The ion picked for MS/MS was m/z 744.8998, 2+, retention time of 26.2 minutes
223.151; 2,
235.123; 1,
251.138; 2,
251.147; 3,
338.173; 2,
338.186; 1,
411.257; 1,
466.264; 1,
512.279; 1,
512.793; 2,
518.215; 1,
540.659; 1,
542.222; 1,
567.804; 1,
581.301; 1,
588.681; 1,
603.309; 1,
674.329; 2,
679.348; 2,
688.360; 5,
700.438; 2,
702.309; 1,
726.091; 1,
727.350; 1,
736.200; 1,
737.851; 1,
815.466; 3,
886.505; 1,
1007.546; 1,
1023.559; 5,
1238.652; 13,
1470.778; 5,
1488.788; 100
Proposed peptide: LHSQHADLLEGIR
Confidence: confident
Formula: C64H105N21O20 | Calculated monoisotopic mass: 1487.7845 Da | Share of listed intensity explained: 25% | Cleavages seen: 7 of 12 | Protein's organism: Caulobacter vibrioides | Measured neutral mass: 1487.785 Da | Order not fixed by the main ion series: L8-R13
Identified fragments:
223.151: a2
251.147: b2
338.186: b3
512.279: y9²⁺
567.804: y10-NH3²⁺
603.309: b5
674.329: b6
679.348: y12-H2O²⁺
688.360: y12²⁺
700.438: y6
815.466: y7
886.505: y8
1023.559: y9
1238.652: y11

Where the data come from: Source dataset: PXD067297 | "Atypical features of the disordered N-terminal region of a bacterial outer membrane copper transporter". Organism of origin: Caulobacter vibrioides NA1000. Sample conditions: strain: NA1000; medium: PYE. Digestion protease: trypsin. For these measurements the instrument was timsTOF Pro.